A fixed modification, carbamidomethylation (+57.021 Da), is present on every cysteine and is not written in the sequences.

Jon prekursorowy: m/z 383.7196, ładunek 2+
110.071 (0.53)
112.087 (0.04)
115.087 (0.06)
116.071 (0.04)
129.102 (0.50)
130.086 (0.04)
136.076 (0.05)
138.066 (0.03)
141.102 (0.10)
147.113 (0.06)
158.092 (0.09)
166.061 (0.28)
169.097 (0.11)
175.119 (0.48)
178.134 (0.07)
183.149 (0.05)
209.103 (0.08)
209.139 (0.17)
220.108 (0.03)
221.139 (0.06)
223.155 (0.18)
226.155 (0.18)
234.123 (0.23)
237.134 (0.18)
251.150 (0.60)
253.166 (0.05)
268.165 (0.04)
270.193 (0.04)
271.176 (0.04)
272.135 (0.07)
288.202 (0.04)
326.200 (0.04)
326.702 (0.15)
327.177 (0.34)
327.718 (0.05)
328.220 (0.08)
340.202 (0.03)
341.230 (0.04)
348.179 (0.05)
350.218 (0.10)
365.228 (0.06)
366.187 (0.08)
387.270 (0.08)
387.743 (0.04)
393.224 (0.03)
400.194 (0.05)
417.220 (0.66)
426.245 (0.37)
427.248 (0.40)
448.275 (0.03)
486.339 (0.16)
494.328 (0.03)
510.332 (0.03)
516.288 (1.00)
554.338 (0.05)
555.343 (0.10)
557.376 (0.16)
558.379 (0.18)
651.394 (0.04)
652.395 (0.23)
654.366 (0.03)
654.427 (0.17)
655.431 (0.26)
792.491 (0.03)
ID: LHVGAGGR (probable, 95%)
Chemical formula: C32H55N13O9
Backbone bonds with an ion: 4 of 7
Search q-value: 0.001
Species: Homo sapiens
Neutral mass: 765.425 Da
Order not fixed by the main ion series: G4-G7
Ion assignments: 110.071 = imm. H, 112.087 = imm. R-NH3, 158.092 = y1-NH3, 175.119 = y1, 209.139 = internal-HV-CO, 223.155 = a2, 237.134 = internal-HV, 251.150 = b2, 272.135 = y3-NH3, 327.177 = y7^2, 350.218 = b3, 400.194 = y5-NH3, 417.220 = y5, 516.288 = y6

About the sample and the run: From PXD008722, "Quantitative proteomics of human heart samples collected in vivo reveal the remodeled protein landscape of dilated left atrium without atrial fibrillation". Sample from Homo sapiens. Peptides were produced with trypsin as the protease. Acquired on Q Exactive with HCD.